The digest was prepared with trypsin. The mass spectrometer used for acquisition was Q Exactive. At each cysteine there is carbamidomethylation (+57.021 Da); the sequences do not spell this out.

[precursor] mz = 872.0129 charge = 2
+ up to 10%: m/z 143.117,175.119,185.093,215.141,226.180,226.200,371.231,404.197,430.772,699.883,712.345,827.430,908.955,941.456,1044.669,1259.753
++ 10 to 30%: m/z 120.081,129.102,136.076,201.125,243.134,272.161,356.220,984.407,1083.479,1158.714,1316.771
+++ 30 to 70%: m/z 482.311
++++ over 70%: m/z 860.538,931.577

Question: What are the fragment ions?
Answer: y1 +R at 175.119, y4 +PPI at 482.311, y8 at 860.538, y8++ at 430.772, y9 +A at 931.577, y10 +I at 1044.669, y11 +N at 1158.714, y12 +T at 1259.753, y13 +G at 1316.771, b2 +IE at 243.134, b3 +L at 356.220, a2 at 215.141

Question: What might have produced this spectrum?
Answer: IELAGTNIAPPALPPIR - 0.99

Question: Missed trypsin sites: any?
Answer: No, none.

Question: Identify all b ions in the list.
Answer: b2 and b3.

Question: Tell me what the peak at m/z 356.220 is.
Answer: What appears at m/z 356.220 is b3, namely the first 3 residues (IEL), charge 1+.